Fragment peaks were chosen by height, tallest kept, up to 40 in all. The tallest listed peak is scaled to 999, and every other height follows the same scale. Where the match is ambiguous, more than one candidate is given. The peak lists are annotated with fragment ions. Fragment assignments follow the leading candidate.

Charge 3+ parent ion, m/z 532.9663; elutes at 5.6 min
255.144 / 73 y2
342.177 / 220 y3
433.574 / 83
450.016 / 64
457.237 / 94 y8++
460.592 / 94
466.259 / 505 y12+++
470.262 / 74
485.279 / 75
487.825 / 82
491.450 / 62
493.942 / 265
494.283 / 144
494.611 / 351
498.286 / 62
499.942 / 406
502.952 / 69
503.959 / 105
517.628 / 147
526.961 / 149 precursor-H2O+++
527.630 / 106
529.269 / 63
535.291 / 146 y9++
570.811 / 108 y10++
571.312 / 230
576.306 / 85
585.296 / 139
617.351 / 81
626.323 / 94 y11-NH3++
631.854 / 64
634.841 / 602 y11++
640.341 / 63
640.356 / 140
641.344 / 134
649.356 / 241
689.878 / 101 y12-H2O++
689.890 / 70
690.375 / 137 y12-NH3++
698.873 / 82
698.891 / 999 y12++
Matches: {"SIKQARESQKVSHV": "99%"}
Calculated mass: 1595.8744 Da; Precursor error: +1.7 ppm; Matched intensity: 47%; Bonds covered: 7 of 13; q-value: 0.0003; Protein: Protein FAM110B (Fam110b, Q8C739); Organism: Mus musculus; Order not fixed by the main ion series: S1-I2, E7-V11, H13-V14

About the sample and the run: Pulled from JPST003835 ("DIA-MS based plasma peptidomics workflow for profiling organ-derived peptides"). Biological source: Mus musculus. Which protease was used? None; the peptides were measured undigested. Acquisition instrument: timsTOF HT.